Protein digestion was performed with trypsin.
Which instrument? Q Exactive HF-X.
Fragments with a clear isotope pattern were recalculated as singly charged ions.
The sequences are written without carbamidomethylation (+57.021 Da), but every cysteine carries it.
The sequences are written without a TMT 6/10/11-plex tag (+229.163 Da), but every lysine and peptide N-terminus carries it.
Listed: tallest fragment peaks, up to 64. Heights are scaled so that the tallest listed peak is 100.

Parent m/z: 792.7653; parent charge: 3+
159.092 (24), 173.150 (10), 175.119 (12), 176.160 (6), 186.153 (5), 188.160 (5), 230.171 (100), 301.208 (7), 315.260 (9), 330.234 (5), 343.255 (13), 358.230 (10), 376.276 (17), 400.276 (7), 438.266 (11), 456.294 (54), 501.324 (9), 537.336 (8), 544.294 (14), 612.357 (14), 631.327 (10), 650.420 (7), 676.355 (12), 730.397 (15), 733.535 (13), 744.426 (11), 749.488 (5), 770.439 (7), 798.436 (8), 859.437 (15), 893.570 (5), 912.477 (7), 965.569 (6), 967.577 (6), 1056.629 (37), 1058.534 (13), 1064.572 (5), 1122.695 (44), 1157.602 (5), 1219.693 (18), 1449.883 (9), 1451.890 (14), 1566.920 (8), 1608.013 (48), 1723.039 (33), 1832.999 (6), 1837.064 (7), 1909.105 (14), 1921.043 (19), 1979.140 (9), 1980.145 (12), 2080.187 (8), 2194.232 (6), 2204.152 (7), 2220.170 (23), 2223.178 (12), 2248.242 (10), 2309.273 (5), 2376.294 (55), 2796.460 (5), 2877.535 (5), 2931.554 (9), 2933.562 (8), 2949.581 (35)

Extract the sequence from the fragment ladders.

The precursor sits at m/z 792.7653 with charge 3+, so the neutral mass is 2375.274 Da.

Stepping through the y ions from the C-terminus, beginning from water plus a proton (19.018):
y1 376.276: +357.258 = K(+229.16)
y2 733.535: +357.259 = K(+229.16)
y3 893.570: +160.035 = C(+57.02)
y4 1056.629: +163.059 = Y
y5 1219.693: +163.064 = Y
y ion 1832.999: +613.306 = an unassigned stretch
Delta mass, final y ion to intact peptide (MH+): 543.28 = a gap consistent with Q + W, after taking off the terminal +229.16

The b ions, taken from the N-terminus, build up from a proton (1.007):
b1 358.230: +357.223 = Q with the terminal +229.16
b ion 544.294: +186.064 = a gap consistent with W, or A + D, or E + G
b ion 631.327: +87.033 = S
b ion 730.397: +99.070 = V
b ion 859.437: +129.040 = E
b ion 1058.534: +199.097 = a gap consistent with A + Q
b ion 1157.602: +99.068 = V

Reading, N- to C-terminus: Q<gap 186.064>SVE<gap 199.097>VYYCKK (unresolved stretches are given as masses).

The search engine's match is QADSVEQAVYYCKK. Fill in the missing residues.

- AD: calculated 186.064, observed 186.064
- QA: calculated 199.096, observed 199.097
The whole peptide comes to 2375.276 Da, against 2375.274 measured.

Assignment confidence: very high
Ion assignments: {"230.17": "intact tag", "330.23": "a1", "358.23": "b1", "376.28": "y1", "544.29": "b3", "631.33": "b4", "730.40": "b5", "733.54": "y2", "859.44": "b6", "893.57": "y3", "1056.63": "y4", "1058.53": "b8", "1157.60": "b9", "1219.69": "y5", "1833.00": "y11", "2376.29": "precursor"}